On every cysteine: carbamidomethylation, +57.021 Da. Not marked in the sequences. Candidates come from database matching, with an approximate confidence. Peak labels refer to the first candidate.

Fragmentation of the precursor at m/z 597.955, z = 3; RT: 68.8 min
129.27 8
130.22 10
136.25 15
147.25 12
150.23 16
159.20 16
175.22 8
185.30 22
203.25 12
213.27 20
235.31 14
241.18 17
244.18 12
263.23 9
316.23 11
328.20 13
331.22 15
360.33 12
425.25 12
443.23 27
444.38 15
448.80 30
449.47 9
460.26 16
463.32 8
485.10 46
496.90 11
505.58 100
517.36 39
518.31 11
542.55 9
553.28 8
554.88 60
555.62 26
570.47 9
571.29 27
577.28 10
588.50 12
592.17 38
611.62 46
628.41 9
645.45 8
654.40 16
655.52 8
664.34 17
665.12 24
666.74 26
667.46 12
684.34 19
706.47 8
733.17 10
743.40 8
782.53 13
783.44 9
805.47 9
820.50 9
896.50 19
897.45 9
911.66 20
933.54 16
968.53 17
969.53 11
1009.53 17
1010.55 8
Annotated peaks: 147.25 y_1; 175.22 y_3^2; 517.36 y_5; 654.40 y_6; 782.53 y_7; 1009.53 y_9; 505.58 y_9^2; 554.88 y_10^2; 611.62 y_11^2; 733.17 y_13^2; 241.18 b_2; 328.20 b_3; 443.23 b_4; 571.29 b_5; 684.34 b_6; 129.27 y_1-H2O; 244.18 y_2-H2O; 331.22 y_3-H2O; 425.25 b_4-H2O; 553.28 b_5-H2O; 448.80 y_8^2 or b_8^2; 896.50 y_8 or b_8; 592.17 precursor-H2O^3; 518.31 y_5+i; 655.52 y_6+i
Possible sequences: {"[Gln->pyro-Glu]-QESDQLVLNQHPASDK": 0.99}
Modified residues: cyclisation to pyroglutamate on the N-terminus
Matched intensity: 52%
Backbone bonds with an ion: 11 of 15
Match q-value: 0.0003
Protein match: Desmoplakin (DSP, P15924)
Organism: Homo sapiens

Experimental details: The material is from Homo sapiens. The sample: material: neuron-derived exosomes from blood plasma; clinical group: Parkinson disease; extract: L1CAM immunocapture, S-trap tryptic digest. The protease used was trypsin. Peptides were fragmented with HCD and the spectra were recorded on Orbitrap Fusion. Expect fragment mass errors of up to 0.5 m/z.